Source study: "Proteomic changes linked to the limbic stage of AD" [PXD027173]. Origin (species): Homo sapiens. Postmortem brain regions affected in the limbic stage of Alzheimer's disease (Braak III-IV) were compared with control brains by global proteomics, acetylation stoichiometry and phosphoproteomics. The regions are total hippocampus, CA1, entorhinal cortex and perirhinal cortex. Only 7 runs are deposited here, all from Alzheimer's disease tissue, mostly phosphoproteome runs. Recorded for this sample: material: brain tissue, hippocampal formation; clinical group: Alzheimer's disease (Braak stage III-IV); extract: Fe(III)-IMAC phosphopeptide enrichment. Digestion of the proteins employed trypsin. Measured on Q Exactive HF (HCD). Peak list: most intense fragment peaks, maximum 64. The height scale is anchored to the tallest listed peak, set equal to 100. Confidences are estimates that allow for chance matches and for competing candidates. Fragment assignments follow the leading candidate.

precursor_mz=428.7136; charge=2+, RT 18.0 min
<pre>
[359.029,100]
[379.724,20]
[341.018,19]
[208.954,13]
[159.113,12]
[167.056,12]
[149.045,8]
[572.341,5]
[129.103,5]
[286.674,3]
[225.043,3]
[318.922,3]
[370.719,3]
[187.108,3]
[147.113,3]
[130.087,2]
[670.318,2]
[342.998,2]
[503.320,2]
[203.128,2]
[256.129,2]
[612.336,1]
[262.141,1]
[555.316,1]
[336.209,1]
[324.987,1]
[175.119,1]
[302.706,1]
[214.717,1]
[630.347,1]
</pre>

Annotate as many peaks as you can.
parent-H3PO4++: 379.724
a2+: 159.113
y5-H3PO4+: 572.341
y1-H2O+: 129.103
y5-H3PO4++: 286.674
b2+: 187.108
y1+: 147.113
y1-NH3+: 130.087
y5+: 670.318
y4+: 503.320
b3-H3PO4+: 256.129
b6-H3PO4+: 612.336
y2+: 262.141
y6-H3PO4++: 336.209

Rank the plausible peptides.
SVS[Phospho]LKDK
Match confidence: very strong, 99%

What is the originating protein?
Glutamate receptor ionotropic, NMDA 2B (GRIN2B, Q13224), residues 1321 to 1327.

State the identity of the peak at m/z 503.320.
m/z 503.320 is assigned as y4+, that is, the last 4 residues (LKDK), charge 1+.